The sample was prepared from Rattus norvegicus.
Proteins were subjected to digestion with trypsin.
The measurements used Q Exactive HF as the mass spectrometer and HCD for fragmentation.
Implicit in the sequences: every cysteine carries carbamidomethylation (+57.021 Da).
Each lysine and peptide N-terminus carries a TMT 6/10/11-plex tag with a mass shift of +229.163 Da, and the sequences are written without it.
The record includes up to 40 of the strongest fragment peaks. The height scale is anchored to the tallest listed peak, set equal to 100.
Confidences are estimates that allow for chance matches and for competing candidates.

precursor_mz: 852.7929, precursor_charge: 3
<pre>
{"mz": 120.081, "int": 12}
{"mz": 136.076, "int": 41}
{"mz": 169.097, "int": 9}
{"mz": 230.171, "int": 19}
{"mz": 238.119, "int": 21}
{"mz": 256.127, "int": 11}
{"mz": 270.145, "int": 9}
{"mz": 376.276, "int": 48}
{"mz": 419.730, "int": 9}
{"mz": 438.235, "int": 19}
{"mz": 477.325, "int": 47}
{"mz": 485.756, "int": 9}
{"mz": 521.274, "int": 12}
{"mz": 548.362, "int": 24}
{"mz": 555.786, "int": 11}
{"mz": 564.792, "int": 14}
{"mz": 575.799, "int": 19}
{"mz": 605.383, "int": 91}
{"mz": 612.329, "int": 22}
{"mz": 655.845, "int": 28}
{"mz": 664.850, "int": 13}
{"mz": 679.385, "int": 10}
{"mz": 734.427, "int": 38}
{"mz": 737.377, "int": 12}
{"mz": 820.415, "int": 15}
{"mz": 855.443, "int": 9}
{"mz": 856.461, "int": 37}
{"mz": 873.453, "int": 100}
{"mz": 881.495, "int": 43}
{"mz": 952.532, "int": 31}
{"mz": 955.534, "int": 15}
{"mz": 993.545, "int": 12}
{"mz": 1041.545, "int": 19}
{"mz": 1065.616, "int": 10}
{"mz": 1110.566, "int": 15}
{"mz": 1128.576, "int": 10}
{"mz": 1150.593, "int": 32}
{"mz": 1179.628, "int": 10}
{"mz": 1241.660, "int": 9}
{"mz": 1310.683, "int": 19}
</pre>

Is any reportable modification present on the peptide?
None.

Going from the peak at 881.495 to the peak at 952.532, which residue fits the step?
The gap comes to 71.037. The residue that fits is alanine (A), residue mass 71.037.

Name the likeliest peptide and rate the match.
VDVGGSEPASLSYLAFEGATK (prob. 99%)

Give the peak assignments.
873.453 → b7
605.383 → y4
376.276 → y1
477.325 → y2
881.495 → y6
136.076 → immonium Y
734.427 → y5
952.532 → y7
548.362 → y3
238.119 → int. PAS-H2O
1310.683 → b12-H2O
1041.545 → b9
230.171 → intact tag
1110.566 → b10-H2O
120.081 → immonium F
256.127 → int. PAS
1128.576 → b10
1065.616 → y8
855.443 → b7-H2O
1241.660 → b11
169.097 → int. PA

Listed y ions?
y1, y2, y3, y4, y5, y6, y7 and y8.

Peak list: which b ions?
b7, b9, b10 and b11.

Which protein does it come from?
Ribosomal RNA-processing protein 40 (Exosc3, D3ZT51), residues 160 to 180 (not unique: other genes encoding it, 1).